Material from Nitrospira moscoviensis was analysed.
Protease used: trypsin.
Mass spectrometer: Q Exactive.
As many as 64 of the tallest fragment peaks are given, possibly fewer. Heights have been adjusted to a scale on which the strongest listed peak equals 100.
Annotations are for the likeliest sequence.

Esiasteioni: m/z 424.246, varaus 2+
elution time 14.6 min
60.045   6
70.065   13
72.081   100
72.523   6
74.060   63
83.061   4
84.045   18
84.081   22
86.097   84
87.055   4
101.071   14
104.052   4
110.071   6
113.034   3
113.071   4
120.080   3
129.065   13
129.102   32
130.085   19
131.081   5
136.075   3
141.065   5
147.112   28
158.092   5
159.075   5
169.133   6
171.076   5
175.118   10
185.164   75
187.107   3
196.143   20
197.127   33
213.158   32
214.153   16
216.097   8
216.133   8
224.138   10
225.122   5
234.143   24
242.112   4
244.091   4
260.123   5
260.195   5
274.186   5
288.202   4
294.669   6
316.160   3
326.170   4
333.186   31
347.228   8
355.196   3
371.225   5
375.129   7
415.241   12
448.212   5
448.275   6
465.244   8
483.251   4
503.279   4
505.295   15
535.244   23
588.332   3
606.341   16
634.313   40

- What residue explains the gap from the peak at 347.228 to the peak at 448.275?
  Measured gap 101.047 versus residue mass 101.048: a match to threonine (T).

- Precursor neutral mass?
  From (m/z − 1.00728) × 2 we get 846.477 Da.

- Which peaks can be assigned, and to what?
  y1 147.112, y2 234.143, y3 347.228, y4 448.275, y5 505.295, y6 606.341, y1-H2O 129.102, y1-NH3 130.085, y2-H2O 216.133, y6-H2O 588.332, y6-H2O²⁺ 294.669, b2-H2O 224.138, b2-NH3 225.122, b3-NH3 326.170, b5-H2O 483.251, a1 101.071, a2 214.153, p-H2O²⁺ 415.241, internal TGT-H2O 242.112, internal TGT 260.123, S immonium 60.045, T immonium 74.060, Q-NH3 immonium 84.045, K-NH3 immonium 84.081, L/I immonium 86.097

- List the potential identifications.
  1) QLTGTLSK | near certain, 99%

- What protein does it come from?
  Protein GrpE (grpE, A0A0K2GD65), residues 127 to 134.